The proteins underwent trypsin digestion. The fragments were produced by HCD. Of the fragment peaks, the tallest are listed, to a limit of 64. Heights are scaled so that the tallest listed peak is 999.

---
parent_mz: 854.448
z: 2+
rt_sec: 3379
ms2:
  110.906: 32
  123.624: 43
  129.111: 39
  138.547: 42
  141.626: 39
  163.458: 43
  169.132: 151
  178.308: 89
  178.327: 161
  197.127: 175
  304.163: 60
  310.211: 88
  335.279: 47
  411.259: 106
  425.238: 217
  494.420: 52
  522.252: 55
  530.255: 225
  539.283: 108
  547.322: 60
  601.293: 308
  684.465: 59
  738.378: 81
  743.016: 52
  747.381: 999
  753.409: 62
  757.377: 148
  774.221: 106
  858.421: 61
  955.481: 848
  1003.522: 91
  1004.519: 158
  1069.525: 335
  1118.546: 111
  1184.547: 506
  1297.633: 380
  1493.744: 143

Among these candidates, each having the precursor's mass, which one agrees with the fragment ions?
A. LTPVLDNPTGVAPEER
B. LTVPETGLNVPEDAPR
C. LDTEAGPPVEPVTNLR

LTPVLDNPTGVAPEER, candidate A. A count of matched b and y ions gives 13 for A, 4 for B and 1 for C.

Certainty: secure
Peak labels: 747.381 is y(14)++, 955.481 is y(9), 1184.547 is y(11), 1297.633 is y(12), 1069.525 is y(10), 601.293 is y(5), 530.255 is y(4), 425.238 is int PVLD, 197.127 is b(2)-H2O, 757.377 is y(7), 1493.744 is y(14), 539.283 is int PVLDN, 411.259 is b(4), 310.211 is int PVL, 738.378 is y(14)-H2O++, 753.409 is b(7), 858.421 is y(8), 304.163 is y(2), 129.111 is imm R